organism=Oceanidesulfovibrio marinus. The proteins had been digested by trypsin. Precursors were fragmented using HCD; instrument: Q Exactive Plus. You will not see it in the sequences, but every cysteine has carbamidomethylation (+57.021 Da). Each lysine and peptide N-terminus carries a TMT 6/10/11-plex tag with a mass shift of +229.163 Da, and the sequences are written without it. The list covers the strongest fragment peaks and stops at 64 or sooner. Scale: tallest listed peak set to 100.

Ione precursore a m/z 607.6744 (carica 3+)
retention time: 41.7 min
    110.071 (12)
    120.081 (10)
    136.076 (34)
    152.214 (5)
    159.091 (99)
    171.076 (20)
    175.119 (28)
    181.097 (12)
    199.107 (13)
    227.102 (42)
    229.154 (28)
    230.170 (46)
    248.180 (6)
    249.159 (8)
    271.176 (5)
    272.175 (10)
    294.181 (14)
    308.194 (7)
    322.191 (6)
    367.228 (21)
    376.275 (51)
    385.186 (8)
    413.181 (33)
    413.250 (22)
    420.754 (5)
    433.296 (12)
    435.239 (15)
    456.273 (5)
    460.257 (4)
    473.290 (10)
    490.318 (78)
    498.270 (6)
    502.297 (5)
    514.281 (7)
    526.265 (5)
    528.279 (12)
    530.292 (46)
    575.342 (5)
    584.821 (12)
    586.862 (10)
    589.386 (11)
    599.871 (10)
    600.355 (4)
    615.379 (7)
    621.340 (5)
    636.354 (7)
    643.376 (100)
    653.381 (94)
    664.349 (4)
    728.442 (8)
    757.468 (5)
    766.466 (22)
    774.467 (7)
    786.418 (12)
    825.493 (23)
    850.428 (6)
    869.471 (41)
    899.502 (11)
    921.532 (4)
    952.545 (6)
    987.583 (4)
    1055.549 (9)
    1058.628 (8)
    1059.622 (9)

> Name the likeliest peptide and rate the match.
HYIPEWLYNK
ID confidence: very strong

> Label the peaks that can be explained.
376.275 y1 +K, 490.318 y2 +N, 653.381 y3 +Y, 766.466 y4 +L, 952.545 y5 +W, 367.228 b1 +H, 530.292 b2 +Y, 643.376 b3 +I, 322.191 b3++, 869.471 b5 +PE, 435.239 b5++, 1055.549 b6 +W, 528.279 b6++, 584.821 b7++ +L, 473.290 y2-NH3, 636.354 y3-NH3, 502.297 a2, 615.379 a3, 199.107 internal PE-CO, 227.102 internal PE, 413.181 internal PEW, 526.265 internal IPEW, 110.071 immonium H, 136.076 immonium Y, 159.091 immonium W, 230.170 intact tag